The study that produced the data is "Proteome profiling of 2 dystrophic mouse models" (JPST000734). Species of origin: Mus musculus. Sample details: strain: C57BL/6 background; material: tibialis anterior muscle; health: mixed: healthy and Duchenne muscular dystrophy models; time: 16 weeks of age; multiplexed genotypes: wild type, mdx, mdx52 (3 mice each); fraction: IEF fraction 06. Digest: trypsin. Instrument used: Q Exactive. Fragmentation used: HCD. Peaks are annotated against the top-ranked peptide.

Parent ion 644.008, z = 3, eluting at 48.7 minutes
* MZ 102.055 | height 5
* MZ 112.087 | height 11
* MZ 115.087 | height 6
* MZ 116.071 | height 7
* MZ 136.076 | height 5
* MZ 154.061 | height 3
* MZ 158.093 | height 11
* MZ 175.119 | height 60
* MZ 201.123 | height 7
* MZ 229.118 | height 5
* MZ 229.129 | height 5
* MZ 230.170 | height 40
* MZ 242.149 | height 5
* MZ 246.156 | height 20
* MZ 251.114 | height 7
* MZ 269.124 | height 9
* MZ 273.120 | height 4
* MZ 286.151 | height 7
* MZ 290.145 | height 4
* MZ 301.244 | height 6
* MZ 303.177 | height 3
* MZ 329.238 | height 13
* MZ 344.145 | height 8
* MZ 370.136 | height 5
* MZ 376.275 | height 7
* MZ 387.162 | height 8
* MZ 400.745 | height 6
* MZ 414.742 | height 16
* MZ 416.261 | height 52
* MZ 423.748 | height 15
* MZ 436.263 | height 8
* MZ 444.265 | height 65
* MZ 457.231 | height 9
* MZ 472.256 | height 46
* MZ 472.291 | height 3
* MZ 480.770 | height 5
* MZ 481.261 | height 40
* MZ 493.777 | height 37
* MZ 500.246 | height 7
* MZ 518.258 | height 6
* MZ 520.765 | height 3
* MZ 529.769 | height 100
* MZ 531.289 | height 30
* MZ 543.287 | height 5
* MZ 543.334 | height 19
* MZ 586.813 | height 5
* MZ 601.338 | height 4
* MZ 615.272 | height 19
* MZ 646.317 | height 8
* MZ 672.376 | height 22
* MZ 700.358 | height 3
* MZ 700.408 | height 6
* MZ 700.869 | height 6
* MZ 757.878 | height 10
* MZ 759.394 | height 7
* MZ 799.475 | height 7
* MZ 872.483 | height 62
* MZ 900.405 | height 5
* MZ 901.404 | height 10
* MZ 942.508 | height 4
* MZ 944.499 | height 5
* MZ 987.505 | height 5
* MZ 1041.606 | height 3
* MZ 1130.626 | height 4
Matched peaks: 102.055 (imm E); 112.087 (imm R-NH3); 158.093 (y1-NH3); 175.119 (y1); 201.123 (VE-CO internal); 229.118 (VE internal); 230.170 (intact tag); 242.149 (LQ internal); 286.151 (y2-NH3); 301.244 (a1); 303.177 (y2); 329.238 (b1); 344.145 (DVE internal); 387.162 (RDN(deam) internal); 414.742 (b5^2+); 416.261 (y3); 444.265 (b2); 457.231 (DN(deam)LI internal); 472.256 (b6^2+); 500.246 (DVER internal); 520.765 (b7-H2O^2+); 529.769 (b7^2+); 531.289 (y4); 543.334 (b3); 646.317 (y5); 672.376 (b4); 757.878 (b11^2+); 759.394 (y6); 872.483 (y7); 987.505 (y8)
Peptide: (tmt)-VDVERDN(deam)LIDDLQR, 99%
Modified residues: a TMT 6/10/11-plex tag on the N-terminus and deamidation on N7
Molecular formula: C78[13C]4H137N22[15N]O30
Calculated mass: 1929.0006 Da
Bonds covered: 13 of 13
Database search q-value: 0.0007
Protein: Desmin (Des, P31001)
Precursor neutral mass: 1929.002 Da
Order not shown by the fragments: none